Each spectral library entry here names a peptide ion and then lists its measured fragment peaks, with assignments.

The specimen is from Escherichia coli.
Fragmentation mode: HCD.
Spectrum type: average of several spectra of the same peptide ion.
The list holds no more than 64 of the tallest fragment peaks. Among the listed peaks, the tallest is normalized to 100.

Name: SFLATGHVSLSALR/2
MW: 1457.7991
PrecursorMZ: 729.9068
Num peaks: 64
110.072 27 immonium H
120.081 32 immonium F
129.102 47
130.086 11
136.076 42
143.118 43
147.113 20
159.091 26
171.113 35
175.119 86 y(1)
199.181 16
207.113 32 a(2)
235.107 48 b(2)
237.123 31
283.140 10
286.139 58
301.152 11
329.145 21
343.161 14
348.192 28 b(3)
373.222 26
397.209 11
414.235 35
441.763 10 y(8)^2
442.224 16
505.300 11
513.301 11
520.255 14
520.795 13 y(10)^2
541.299 12
556.317 17 y(11)^2
612.854 21 y(12)^2
613.364 17 y(12)^2+i
617.806 100
620.315 11
646.393 30 y(6)
657.297 15
686.365 19
712.393 36
715.370 20
720.906 14 precursor-H2O^2
721.386 18 precursor-NH3^2
744.325 26
745.461 23 y(7)
820.441 50
830.375 13
857.408 16
878.437 20
882.519 16 y(8)
891.390 10
894.377 14
919.510 53
939.539 35 y(9)
972.436 22
978.453 17
1018.580 63
1040.588 35 y(10)
1041.624 16
1042.436 17
1101.540 14
1111.628 28 y(11)
1121.550 13
1128.528 19
1234.603 16
Confidence: firm, 99%

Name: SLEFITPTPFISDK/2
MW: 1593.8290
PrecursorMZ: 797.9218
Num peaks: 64
120.081 19 immonium F
129.103 14 y(1)-H2O
133.061 7
136.076 9
147.113 9 y(1)
148.061 8
173.129 61 a(2)
182.045 10
183.150 10
187.108 33
197.129 10
199.181 8
201.124 61 b(2)
211.145 8
212.103 13
213.087 12
215.140 19
217.135 8
225.124 9
226.121 10
229.155 97
230.114 100
233.166 8
243.135 19
244.132 13 y(2)-H2O
247.130 11
249.124 10
277.119 16
284.125 17
328.114 16
329.182 8
330.165 48 b(3)
344.185 11
349.172 11 y(3)
354.167 35
355.170 45
397.209 11 internal TPTP
439.256 20
440.259 46
459.154 8
459.224 7 b(4)-H2O
462.260 7 y(4)
467.251 30
468.252 52
469.255 52
477.235 19 b(4)
560.270 9 internal PFISD
568.326 9
581.329 11
583.331 9
635.354 8
643.337 10
680.401 16
687.303 8
706.379 42 y(6)
904.479 57 y(8)
907.565 14
1005.528 63 y(9)
1069.424 7
1118.613 18 y(10)
1234.645 9
1235.650 17
1265.681 9 y(11)
1366.708 10
Confidence: firm, 99%